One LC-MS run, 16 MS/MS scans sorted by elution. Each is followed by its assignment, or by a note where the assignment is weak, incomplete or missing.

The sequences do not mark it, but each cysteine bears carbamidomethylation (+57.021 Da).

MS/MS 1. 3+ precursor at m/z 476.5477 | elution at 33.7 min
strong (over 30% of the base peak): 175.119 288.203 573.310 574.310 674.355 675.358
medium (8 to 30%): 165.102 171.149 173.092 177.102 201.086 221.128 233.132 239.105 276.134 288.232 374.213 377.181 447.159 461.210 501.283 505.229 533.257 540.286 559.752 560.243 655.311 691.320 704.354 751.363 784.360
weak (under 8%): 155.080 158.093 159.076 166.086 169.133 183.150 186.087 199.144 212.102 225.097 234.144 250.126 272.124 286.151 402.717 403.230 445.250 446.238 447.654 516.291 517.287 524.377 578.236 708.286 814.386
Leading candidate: SGFQSHEDHDLR, 99%
Theoretical neutral mass: 1426.6226 Da
Identified fragments: 158.09: y1-17; 175.12: y1; 288.20: y2; 403.23: y3; 461.21: y7(2+); 540.29: y4; 559.75: y9-18(2+); 560.24: y9-17(2+); 655.31: y5; 784.36: y6
Further peaks fit a co-eluting peptide: GAFTGAAAQR/2 at m/z 475.25, with 276.13: b3; 374.21: y3; 377.18: b4; 445.25: y4; 516.29: y5; 573.31: y6; 674.36: y7

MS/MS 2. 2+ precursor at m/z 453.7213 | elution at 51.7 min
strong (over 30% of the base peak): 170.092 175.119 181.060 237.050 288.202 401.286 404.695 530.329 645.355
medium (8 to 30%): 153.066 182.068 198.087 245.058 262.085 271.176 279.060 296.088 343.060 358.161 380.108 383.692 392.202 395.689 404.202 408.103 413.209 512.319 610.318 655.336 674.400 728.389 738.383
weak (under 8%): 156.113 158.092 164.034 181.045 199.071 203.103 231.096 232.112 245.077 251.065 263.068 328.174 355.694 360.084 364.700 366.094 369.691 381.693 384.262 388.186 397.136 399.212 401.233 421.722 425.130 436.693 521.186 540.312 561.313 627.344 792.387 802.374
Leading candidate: NM[Oxidation]DELLR, 99%
Theoretical neutral mass: 905.4277 Da
Identified fragments: 158.09: y1-17; 175.12: y1; 198.09: b2-64; 245.06: b2-17; 245.08: int DE; 262.09: b2; 263.07: int M[Oxidation]D; 271.18: y2-17; 288.20: y2; 358.16: int DEL; 360.08: b3-17; 384.26: y3-17; 388.19: y6-17(2+); 401.29: y3; 421.72: prec-64(2+); 512.32: y4-18; 530.33: y4; 627.34: y5-18; 645.36: y5; 728.39: y6-64; 792.39: y6

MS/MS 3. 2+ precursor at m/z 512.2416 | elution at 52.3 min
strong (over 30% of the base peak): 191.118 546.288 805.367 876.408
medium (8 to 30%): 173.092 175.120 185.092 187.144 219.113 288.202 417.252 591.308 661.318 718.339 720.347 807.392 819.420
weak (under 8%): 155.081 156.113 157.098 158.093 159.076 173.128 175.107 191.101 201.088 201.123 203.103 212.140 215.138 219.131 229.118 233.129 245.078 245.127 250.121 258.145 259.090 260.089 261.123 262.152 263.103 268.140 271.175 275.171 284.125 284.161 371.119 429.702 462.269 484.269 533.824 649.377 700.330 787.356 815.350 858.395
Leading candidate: FASGDEELR, 99%
Theoretical neutral mass: 1022.4669 Da
Identified fragments: 158.09: y1-17; 159.08: int AS; 175.12: y1; 191.12: a2; 219.11: b2; 245.08: int DE; 260.09: int SGD; 271.18: y2-17; 288.20: y2; 417.25: y3; 429.70: y8-18(2+); 546.29: y4; 661.32: y5; 700.33: y6-18; 718.34: y6; 787.36: y7-18; 805.37: y7; 858.40: y8-18; 876.41: y8

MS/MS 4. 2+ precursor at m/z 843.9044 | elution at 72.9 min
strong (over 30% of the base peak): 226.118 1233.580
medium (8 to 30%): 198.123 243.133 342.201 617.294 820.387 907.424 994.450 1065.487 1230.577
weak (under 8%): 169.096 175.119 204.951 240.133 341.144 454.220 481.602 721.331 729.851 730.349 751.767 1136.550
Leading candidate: LDPQPAASSPAGSGFER, 99%
Theoretical neutral mass: 1685.8009 Da
Identified fragments: 169.10: int PA; 175.12: y1; 198.12: int PQ-28; 226.12: int PQ; 240.13: int PAA; 341.14: int DPQ; 454.22: y9(2+); 617.29: y13(2+); 721.33: y15-17(2+); 729.85: y15(2+); 730.35: y15(2+) iso1; 820.39: y8; 907.42: y9; 994.45: y10; 1065.49: y11; 1136.55: y12; 1233.58: y13

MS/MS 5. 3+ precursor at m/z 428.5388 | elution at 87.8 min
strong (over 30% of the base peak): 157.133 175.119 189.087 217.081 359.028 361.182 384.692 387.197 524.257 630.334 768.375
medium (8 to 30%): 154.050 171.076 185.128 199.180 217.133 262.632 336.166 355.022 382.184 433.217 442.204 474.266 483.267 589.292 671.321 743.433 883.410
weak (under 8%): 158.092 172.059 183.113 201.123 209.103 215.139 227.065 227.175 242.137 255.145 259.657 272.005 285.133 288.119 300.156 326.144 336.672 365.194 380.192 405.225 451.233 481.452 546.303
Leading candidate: SEALDPFHPDR, 99%
Theoretical neutral mass: 1282.5942 Da
Identified fragments: 157.13: int AL-28; 158.09: y1-17; 175.12: y1; 185.13: int AL; 189.09: a2; 217.08: b2; 262.63: y4(2+); 285.13: int FH; 288.12: b3; 300.16: int ALD; 336.17: y5(2+); 382.18: int PFH; 384.69: y6(2+); 387.20: y3; 442.20: y7(2+); 524.26: y4; 671.32: y5; 768.38: y6; 883.41: y7

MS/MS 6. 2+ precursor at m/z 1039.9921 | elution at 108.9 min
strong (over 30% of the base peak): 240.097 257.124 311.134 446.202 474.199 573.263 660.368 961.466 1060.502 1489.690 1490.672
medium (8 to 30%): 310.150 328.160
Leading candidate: QQAYVDGAWVDADNGQTIK, 90%
Theoretical neutral mass: 2077.9705 Da
Identified fragments: 240.10: b2-17; 257.12: b2; 310.15: b3-18; 311.13: b3-17; 328.16: b3; 474.20: b4-17; 573.26: b5-17; 660.37: y6; 961.47: y9; 1489.69: y14

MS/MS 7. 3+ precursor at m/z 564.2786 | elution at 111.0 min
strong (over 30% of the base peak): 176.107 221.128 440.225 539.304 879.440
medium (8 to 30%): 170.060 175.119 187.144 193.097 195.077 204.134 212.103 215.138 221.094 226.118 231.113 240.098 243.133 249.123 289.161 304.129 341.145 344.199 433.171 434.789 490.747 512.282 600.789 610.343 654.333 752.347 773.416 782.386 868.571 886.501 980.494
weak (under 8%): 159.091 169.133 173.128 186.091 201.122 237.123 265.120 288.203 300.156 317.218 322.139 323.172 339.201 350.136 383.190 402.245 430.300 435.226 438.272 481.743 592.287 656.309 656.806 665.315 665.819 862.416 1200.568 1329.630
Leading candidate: FTLEGYTPQDHLNR, 99%
Theoretical neutral mass: 1689.8111 Da
Identified fragments: 175.12: y1; 187.14: int TL-28; 193.10: int GY-28; 215.14: int TL; 221.09: int GY; 221.13: a2; 226.12: int PQ; 231.11: b2-18; 237.12: int YT-28; 243.13: int LE; 249.12: b2; 265.12: int YT; 289.16: y2; 300.16: int LEG; 304.13: int GYT-18; 322.14: int GYT; 341.15: int PQD; 344.20: b3-18; 350.14: int EGY; 383.19: y6-17(2+); 402.25: y3; 440.23: y7(2+); 481.74: y8-18(2+); 490.75: y8(2+); 539.30: y4; 600.79: y10(2+); 654.33: y5; 656.31: y11-18(2+); 656.81: y11-17(2+); 665.32: y11(2+); 782.39: y6; 862.42: y7-17; 879.44: y7; 980.49: y8; 1200.57: y10; 1329.63: y11

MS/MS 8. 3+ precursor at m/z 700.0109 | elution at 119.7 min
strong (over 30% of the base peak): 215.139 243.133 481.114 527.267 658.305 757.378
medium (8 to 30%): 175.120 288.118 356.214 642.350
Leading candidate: IELEAQASDADVVVMGTHGR, 90%
Theoretical neutral mass: 2097.0161 Da
Identified fragments: 175.12: y1; 215.14: a2; 243.13: b2; 356.21: b3; 527.27: y5; 658.31: y6; 757.38: y7

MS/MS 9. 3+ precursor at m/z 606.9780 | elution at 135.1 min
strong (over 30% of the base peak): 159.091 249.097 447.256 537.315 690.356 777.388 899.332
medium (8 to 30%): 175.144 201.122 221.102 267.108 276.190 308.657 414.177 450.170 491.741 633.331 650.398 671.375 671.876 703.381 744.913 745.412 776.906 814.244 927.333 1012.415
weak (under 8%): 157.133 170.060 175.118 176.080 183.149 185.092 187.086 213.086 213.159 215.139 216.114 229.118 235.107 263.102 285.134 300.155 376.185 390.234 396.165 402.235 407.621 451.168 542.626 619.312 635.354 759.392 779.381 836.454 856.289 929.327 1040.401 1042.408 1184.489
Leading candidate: EHFFGARPELLEM[Oxidation]VK, 60%
Identified fragments: 249.10: b2-18; 267.11: b2; 376.19: y3-17; 396.17: b3-18; 414.18: b3; 635.35: y5; 671.38: y12-64(2+); 671.88: y12-64(2+) iso1; 703.38: y12(2+); 744.91: y13-64(2+); 745.41: y13-64(2+) iso1; 776.91: y13(2+); 836.45: y14-18(2+)

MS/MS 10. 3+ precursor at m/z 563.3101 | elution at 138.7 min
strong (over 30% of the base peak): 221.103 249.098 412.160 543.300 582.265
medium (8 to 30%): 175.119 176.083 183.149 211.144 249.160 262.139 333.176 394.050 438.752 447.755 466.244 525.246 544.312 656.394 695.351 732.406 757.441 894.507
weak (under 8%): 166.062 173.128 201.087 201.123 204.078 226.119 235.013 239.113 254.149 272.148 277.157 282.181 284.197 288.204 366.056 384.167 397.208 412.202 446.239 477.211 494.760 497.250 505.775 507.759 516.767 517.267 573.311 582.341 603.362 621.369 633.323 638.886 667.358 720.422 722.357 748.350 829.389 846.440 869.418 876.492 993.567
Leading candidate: [Gln->pyro-Glu]-QHYLGLVHTLPIADK, 99%
Theoretical neutral mass: 1686.9093 Da
Identified fragments: 183.15: int LP-28; 211.14: int LP; 221.10: a2; 239.11: int HT; 249.10: b2; 262.14: y2; 282.18: int PIA; 284.20: int LGL; 333.18: y3; 384.17: a3; 397.21: int PIAD; 412.16: b3; 438.75: y8-18(2+); 447.76: y8(2+); 466.24: b8(2+); 497.25: a4; 507.76: b9-18(2+); 516.77: b9(2+); 517.27: b9(2+) iso1; 525.25: b4; 573.31: b10(2+); 582.27: b5; 582.34: y11(2+); 638.89: y12(2+); 656.39: y6; 667.36: a6; 695.35: b6; 720.42: y13(2+); 757.44: y7; 876.49: y8-18; 894.51: y8; 993.57: y9

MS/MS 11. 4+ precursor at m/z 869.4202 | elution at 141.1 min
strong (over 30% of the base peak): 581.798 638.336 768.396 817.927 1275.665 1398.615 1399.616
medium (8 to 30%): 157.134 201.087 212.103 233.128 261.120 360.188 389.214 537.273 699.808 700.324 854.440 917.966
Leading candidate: LDRPEHETLALPYVAEELPNGSTSYSSEANGK, 60%
Identified fragments: 201.09: int AE; 212.10: int PN; 233.13: b4-17(2+); 261.12: int PY; 360.19: int PYV; 389.21: y4; 537.27: b9-18(2+); 581.80: b10(2+); 638.34: b11(2+); 699.81: y14(2+); 768.40: b13(2+); 817.93: b14(2+); 917.97: b16(2+); 1275.67: b11; 1398.62: y14; 1399.62: y14 iso1

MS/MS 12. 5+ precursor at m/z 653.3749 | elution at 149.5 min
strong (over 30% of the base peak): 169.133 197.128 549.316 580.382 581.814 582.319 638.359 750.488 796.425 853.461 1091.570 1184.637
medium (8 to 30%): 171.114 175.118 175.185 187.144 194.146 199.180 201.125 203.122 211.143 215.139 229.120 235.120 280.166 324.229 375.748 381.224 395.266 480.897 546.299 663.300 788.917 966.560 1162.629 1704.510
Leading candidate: GKPILAVAVEPVTSPVISQTLAGEEVKPAPHK, 90%
Theoretical neutral mass: 3261.8337 Da
Identified fragments: 169.13: int PV-28; 171.11: int AV; 187.14: int TL-28; 197.13: int PV; 201.13: int VT; 211.14: int PI; 215.14: int TL; 229.12: int VE; 235.12: int PH; 324.23: int PIL; 375.75: b8(2+); 381.22: y3; 395.27: int PILA; 546.30: y10(2+); 549.32: y5; 580.38: b6; 581.81: y11(2+); 582.32: y11(2+) iso1; 638.36: y12(2+); 750.49: b8; 796.43: y15(2+); 1091.57: y10; 1162.63: y11

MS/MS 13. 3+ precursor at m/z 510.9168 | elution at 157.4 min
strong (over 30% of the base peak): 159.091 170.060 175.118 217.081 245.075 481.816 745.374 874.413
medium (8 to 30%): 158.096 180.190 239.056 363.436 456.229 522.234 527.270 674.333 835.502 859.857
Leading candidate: DEILWEAFASGHR, 99%
Theoretical neutral mass: 1529.7263 Da
Identified fragments: 159.09: immonium W; 175.12: y1; 217.08: a2; 245.08: b2; 456.23: y4; 522.23: y9-17(2+); 527.27: y5; 674.33: y6; 745.37: y7; 874.41: y8

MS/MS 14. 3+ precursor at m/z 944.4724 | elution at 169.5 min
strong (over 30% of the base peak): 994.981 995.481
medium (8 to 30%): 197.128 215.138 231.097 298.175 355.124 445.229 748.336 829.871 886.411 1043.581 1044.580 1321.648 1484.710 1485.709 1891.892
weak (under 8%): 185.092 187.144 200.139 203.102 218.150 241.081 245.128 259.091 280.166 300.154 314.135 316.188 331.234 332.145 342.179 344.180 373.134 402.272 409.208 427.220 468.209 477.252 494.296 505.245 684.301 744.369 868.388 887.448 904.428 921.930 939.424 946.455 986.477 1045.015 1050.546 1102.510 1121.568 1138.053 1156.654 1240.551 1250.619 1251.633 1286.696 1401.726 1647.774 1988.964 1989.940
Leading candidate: ITTEIADVPPFYYAEAYHQQYLAK, 99%
Theoretical neutral mass: 2830.3854 Da
Identified fragments: 187.14: a2; 197.13: b2-18; 200.14: y2-18; 215.14: b2; 218.15: y2; 298.18: b3-18; 300.15: int IAD; 314.14: int TTE-18; 316.19: b3; 331.23: y3; 332.15: int TTE; 342.18: int PPF; 344.18: int TEI; 409.21: int DVPP; 427.22: b4-18; 445.23: b4; 494.30: y4; 505.25: int PPFY; 744.37: b7; 946.46: y15(2+); 986.48: y16-17(2+); 994.98: y16(2+); 995.48: y16(2+) iso1; 1050.55: y8; 1121.57: y9; 1250.62: y10; 1321.65: y11; 1484.71: y12; 1485.71: y12 iso1; 1647.77: y13; 1891.89: y15; 1988.96: y16

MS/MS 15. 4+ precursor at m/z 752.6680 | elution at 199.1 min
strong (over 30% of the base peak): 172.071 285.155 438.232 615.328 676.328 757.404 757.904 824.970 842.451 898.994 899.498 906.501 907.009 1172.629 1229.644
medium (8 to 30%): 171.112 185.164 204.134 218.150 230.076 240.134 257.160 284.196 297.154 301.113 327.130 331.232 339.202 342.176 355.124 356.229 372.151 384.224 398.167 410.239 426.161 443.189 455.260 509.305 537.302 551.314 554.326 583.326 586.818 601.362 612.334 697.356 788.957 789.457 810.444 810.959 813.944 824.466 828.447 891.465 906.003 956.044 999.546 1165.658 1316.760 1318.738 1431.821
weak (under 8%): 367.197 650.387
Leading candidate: GNLVAVISDGTAILGLGNLGPLASKPVM[Oxidation]EGK, 90%
Theoretical neutral mass: 3006.6424 Da
Identified fragments: 171.11: int VA; 172.07: b2; 204.13: y2; 257.16: a3; 284.20: int LVA; 285.16: b3; 339.20: int GPLA; 342.18: int GLGN; 356.23: a4; 367.20: b4-17; 384.22: b4; 438.23: b5-17; 455.26: b5; 537.30: b6-17; 554.33: b6; 583.33: y12-64(2+); 586.82: y11(2+); 612.33: y6-64; 615.33: y12(2+); 650.39: b7-17; 676.33: y6; 757.40: y15(2+); 757.90: y15(2+) iso1; 813.94: y16(2+); 842.45: y17(2+); 891.47: y8; 898.99: y18(2+); 899.50: y18(2+) iso1; 1165.66: y12-64; 1172.63: y11; 1229.64: y12
Further peaks fit a co-eluting peptide: AADNAYAFIDYLLRPEVIAK/3 at m/z 751.74, with 218.15: y2; 331.23: y3; 372.15: b4; 443.19: b5; 1316.76: y11

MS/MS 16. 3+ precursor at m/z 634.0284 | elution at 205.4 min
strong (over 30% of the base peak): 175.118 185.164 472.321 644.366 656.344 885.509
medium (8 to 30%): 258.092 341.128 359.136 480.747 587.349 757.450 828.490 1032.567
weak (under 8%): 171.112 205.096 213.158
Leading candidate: VLPCTLALFGALGDLALR, 99%
Theoretical neutral mass: 1899.0652 Da
Identified fragments: 171.11: int LG; 175.12: y1; 185.16: a2; 205.10: int FG; 213.16: b2; 341.13: int PCT-18; 359.14: int PCT; 472.32: y4; 587.35: y5; 644.37: y6; 656.34: int PCTLAL; 757.45: y7; 828.49: y8; 885.51: y9; 1032.57: y10

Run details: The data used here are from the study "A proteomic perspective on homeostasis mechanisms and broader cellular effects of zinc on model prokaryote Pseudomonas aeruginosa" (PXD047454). The analysed material came from Pseudomonas aeruginosa PAO1. The digest was prepared with trypsin. For these measurements the instrument was Q Exactive.